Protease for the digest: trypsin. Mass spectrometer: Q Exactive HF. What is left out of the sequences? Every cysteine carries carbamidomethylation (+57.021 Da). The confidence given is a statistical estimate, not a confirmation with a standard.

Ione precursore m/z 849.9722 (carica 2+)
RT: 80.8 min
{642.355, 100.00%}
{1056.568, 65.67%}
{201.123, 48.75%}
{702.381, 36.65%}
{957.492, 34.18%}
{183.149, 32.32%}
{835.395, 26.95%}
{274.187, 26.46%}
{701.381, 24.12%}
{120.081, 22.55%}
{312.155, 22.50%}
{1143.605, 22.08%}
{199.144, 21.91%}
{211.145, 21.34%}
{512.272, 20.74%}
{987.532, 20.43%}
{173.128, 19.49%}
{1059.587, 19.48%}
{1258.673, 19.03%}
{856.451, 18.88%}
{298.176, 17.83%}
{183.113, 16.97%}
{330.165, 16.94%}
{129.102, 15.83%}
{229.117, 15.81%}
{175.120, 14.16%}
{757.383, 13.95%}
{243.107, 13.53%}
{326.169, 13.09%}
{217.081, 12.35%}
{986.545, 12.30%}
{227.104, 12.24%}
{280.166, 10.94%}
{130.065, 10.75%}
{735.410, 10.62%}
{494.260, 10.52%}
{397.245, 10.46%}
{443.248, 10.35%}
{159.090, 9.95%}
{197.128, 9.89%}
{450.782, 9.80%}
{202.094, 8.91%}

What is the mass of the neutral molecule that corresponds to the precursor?
1697.930 Da; that is (m/z − 1.00728) times 2.

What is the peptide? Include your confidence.
SIIDTIVTVDPEQLR - highly likely

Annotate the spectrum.
| m/z | ion |
|---|---|
| 175.120 | y1 |
| 642.355 | y5 |
| 757.383 | y6 |
| 856.451 | y7 |
| 957.492 | y8 |
| 1056.568 | y9 |
| 201.123 | b2 |
| 183.113 | b2-H2O |
| 512.272 | b5-H2O |
| 173.128 | a2 |
| 312.155 | internal VDP |
| 330.165 | internal IDT |
| 443.248 | internal IIDT |

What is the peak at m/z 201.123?
m/z 201.123 is identified as b2, representing the first 2 residues (SI), charge 1+.

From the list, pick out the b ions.
b2.

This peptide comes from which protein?
6-phosphogluconate dehydrogenase NADP-binding domain-containing protein (ASPBRDRAFT_45500, A0A1L9UEX3), residues 63 to 77.

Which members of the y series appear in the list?
y1, y5, y6, y7, y8 and y9.